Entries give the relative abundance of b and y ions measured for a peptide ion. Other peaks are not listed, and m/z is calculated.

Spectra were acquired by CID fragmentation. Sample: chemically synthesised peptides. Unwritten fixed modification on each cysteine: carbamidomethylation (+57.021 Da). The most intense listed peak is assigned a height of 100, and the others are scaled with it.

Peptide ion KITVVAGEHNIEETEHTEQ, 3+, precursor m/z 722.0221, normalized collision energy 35
242.186=3% [b2]
257.616=3% [y4^2]
343.234=1% [b3]
377.167=2% [y3]
442.302=3% [b4]
468.269=9% [b9^2]
514.226=7% [y4]
525.291=27% [b10^2]
541.371=4% [b5]
558.246=1% [y9^2]
581.833=16% [b11^2]
612.408=5% [b6]
615.268=2% [y10^2]
643.268=3% [y5]
646.354=11% [b12^2]
669.429=3% [b7]
683.797=7% [y11^2]
710.875=43% [b13^2]
744.316=8% [y6]
761.399=4% [b14^2]
776.829=10% [y13^2]
798.472=6% [b8]
812.348=20% [y14^2]
825.920=6% [b15^2]
861.882=22% [y15^2]
873.358=9% [y7]
894.450=15% [b16^2]
911.416=14% [y16^2]
935.531=7% [b9]
944.974=20% [b17^2]
961.940=100% [y17^2]
1002.401=24% [y8]
1009.495=72% [b18^2]
1018.482=66% [y18^2]
1115.485=8% [y9]
1229.528=4% [y10]
1366.587=1% [y11]

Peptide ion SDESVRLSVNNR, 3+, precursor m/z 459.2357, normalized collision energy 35
175.119=8% [y1]
203.066=28% [b2]
251.640=1% [y4^2]
289.162=2% [y2]
295.156=5% [y5^2]
332.109=8% [b3]
337.659=5% [b6^2]
351.698=2% [y6^2]
394.201=3% [b7^2]
403.205=17% [y3]
419.141=3% [b4]
429.749=11% [y7^2]
437.717=9% [b8^2]
479.283=19% [y8^2]
487.251=3% [b9^2]
502.273=12% [y4]
518.209=1% [b5]
522.799=60% [y9^2]
544.273=1% [b10^2]
587.320=100% [y10^2]
589.305=7% [y5]
644.834=6% [y11^2]
674.310=2% [b6]
702.389=3% [y6]
787.394=2% [b7]

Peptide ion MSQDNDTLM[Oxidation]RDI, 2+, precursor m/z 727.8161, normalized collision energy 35
247.129=1% [y2]
347.138=2% [b3]
403.230=24% [y3]
462.165=10% [b4]
550.265=33% [y4]
554.751=2% [y9^2]
576.208=5% [b5]
604.755=10% [b10^2]
618.780=32% [y10^2]
662.269=100% [b11^2]
663.349=27% [y5]
691.235=13% [b6]
764.397=23% [y6]
792.283=4% [b7]
879.424=14% [y7]
905.367=6% [b8]
993.467=18% [y8]
1052.402=6% [b9]
1108.494=23% [y9]
1208.503=2% [b10]
1236.552=3% [y10]
1323.530=3% [b11]

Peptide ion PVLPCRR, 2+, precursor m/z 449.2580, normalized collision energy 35
175.119=40% [y1]
197.128=100% [b2]
294.655=50% [y4^2]
310.213=38% [b3]
331.220=5% [y2]
351.197=97% [y5^2]
362.202=2% [b6^2]
400.732=16% [y6^2]
407.265=6% [b4]
491.251=6% [y3]
567.296=3% [b5]
588.303=77% [y4]
701.388=18% [y5]
723.397=36% [b6]
800.456=2% [y6]

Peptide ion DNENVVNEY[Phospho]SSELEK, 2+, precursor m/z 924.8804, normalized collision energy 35
276.155=2% [y2]
359.120=6% [b3]
389.239=7% [y3]
473.163=8% [b4]
518.282=5% [y4]
532.713=4% [y8^2]
572.231=31% [b5]
589.734=7% [y9^2]
605.314=9% [y5]
639.268=5% [y10^2]
671.299=24% [b6]
688.803=4% [y11^2]
692.346=16% [y6]
745.824=5% [y12^2]
785.342=18% [b7]
810.345=20% [y13^2]
867.367=16% [y14^2]
914.385=6% [b8]
935.376=19% [y7]
1064.418=24% [y8]
1157.415=8% [b9]
1178.461=100% [y9]
1244.447=1% [b10]
1277.530=76% [y10]
1331.479=5% [b11]
1376.598=15% [y11]
1460.521=4% [b12]
1490.641=5% [y12]
1573.605=5% [b13]
1702.648=5% [b14]

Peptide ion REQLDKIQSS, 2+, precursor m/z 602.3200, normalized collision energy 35
286.151=11% [b2]
321.140=17% [y3]
321.664=2% [b5^2]
339.177=1% [y6^2]
385.711=4% [b6^2]
395.719=2% [y7^2]
414.210=15% [b3]
434.225=25% [y4]
442.253=17% [b7^2]
459.748=2% [y8^2]
506.283=55% [b8^2]
524.269=7% [y9^2]
527.294=48% [b4]
549.799=57% [b9^2]
562.320=37% [y5]
642.321=96% [b5]
677.346=8% [y6]
770.416=63% [b6]
790.430=3% [y7]
883.500=100% [b7]
918.489=2% [y8]
1011.558=5% [b8]
1047.532=4% [y9]

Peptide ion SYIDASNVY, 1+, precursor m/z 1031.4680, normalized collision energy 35
550.251=2% [b5]
637.283=3% [b6]
668.289=2% [y6]
751.326=5% [b7]
781.373=2% [y7]
850.394=100% [b8]

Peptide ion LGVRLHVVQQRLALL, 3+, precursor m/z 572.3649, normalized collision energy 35
245.186=6% [y2]
338.716=16% [b6^2]
388.250=37% [b7^2]
421.266=2% [y7^2]
426.282=1% [b4]
429.307=5% [y4]
437.785=36% [b8^2]
470.801=2% [y8^2]
501.814=19% [b9^2]
520.335=2% [y9^2]
539.366=2% [b5]
585.408=5% [y5]
588.864=2% [y10^2]
643.894=8% [b11^2]
645.406=1% [y11^2]
676.425=27% [b6]
700.436=7% [b12^2]
713.467=15% [y6]
723.457=3% [y12^2]
735.954=52% [b13^2]
772.991=4% [y13^2]
775.494=12% [b7]
792.496=100% [b14^2]
801.502=14% [y14^2]
841.525=37% [y7]
874.562=4% [b8]
940.594=21% [y8]
1039.662=3% [y9]

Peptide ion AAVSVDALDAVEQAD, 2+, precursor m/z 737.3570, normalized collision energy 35
242.150=4% [b3]
329.182=5% [b4]
333.140=7% [y3]
428.250=10% [b5]
462.183=42% [y4]
543.277=18% [b6]
561.251=20% [y5]
614.314=59% [b7]
632.289=17% [y6]
727.398=49% [b8]
747.316=25% [y7]
842.425=30% [b9]
860.400=17% [y8]
913.463=30% [b10]
931.437=10% [y9]
1012.531=100% [b11]
1046.464=23% [y10]
1141.573=16% [b12]
1145.532=4% [y11]
1232.564=23% [y12]
1269.632=16% [b13]

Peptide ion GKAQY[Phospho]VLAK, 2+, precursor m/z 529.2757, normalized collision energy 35
186.124=22% [b2]
218.150=8% [y2]
257.161=4% [b3]
331.234=8% [y3]
385.219=2% [b4]
401.199=2% [y6^2]
430.302=6% [y4]
436.717=9% [y7^2]
456.223=1% [b8^2]
500.765=5% [y8^2]
628.249=4% [b5]
673.332=17% [y5]
727.317=10% [b6]
801.391=21% [y6]
840.402=19% [b7]
872.428=100% [y7]
911.439=25% [b8]

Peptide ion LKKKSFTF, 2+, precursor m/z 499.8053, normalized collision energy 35
166.086=7% [y1]
242.186=22% [b2]
267.134=12% [y2]
366.742=2% [b6^2]
370.281=6% [b3]
379.216=1% [y6^2]
414.202=1% [y3]
417.266=69% [b7^2]
443.263=37% [y7^2]
585.408=2% [b5]
629.329=24% [y5]
732.477=10% [b6]
757.424=100% [y6]
833.524=8% [b7]
885.519=3% [y7]

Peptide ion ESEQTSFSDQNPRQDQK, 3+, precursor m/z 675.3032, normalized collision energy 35
275.171=5% [y2]
386.209=5% [y6^2]
443.230=3% [y7^2]
507.260=7% [y8^2]
564.773=17% [y9^2]
575.231=5% [b5]
608.289=57% [y10^2]
662.263=3% [b6]
681.823=20% [y11^2]
725.339=70% [y12^2]
771.411=2% [y6]
775.863=100% [y13^2]
839.893=17% [y14^2]
875.369=5% [b15^2]
904.414=12% [y15^2]

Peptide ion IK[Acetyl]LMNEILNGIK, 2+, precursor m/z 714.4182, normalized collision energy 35
260.197=2% [y2]
284.197=30% [b2]
317.218=4% [y3]
397.281=22% [b3]
431.261=11% [y4]
442.749=2% [b7^2]
450.761=2% [y8^2]
499.291=1% [b8^2]
528.321=7% [b4]
544.345=15% [y5]
556.313=2% [b9^2]
572.823=4% [y10^2]
584.823=12% [b10^2]
641.365=7% [b11^2]
642.364=7% [b5]
657.429=27% [y6]
657.876=14% [y11^2]
771.407=5% [b6]
786.472=9% [y7]
884.491=7% [b7]
900.515=21% [y8]
997.575=5% [b8]
1031.555=49% [y9]
1111.618=3% [b9]
1144.639=100% [y10]
1168.639=5% [b10]
1281.724=10% [b11]

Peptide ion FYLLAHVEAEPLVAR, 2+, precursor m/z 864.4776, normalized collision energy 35
311.139=14% [b2]
345.224=3% [y3]
424.223=17% [b3]
458.309=3% [y4]
492.280=3% [y9^2]
537.307=6% [b4]
555.361=51% [y5]
560.809=22% [y10^2]
587.301=5% [b10^2]
596.328=11% [y11^2]
608.344=9% [b5]
635.827=5% [b11^2]
652.870=20% [y12^2]
684.404=15% [y6]
692.369=3% [b12^2]
709.412=28% [y13^2]
741.903=5% [b13^2]
745.403=38% [b6]
755.441=48% [y7]
777.422=2% [b14^2]
790.943=6% [y14^2]
844.472=63% [b7]
884.484=94% [y8]
973.514=34% [b8]
983.552=74% [y9]
1044.551=12% [b9]
1120.611=100% [y10]
1173.594=34% [b10]
1191.648=48% [y11]
1304.732=11% [y12]
1383.731=3% [b12]
1417.816=3% [y13]
1482.799=6% [b13]
1553.836=12% [b14]
1580.880=3% [y14]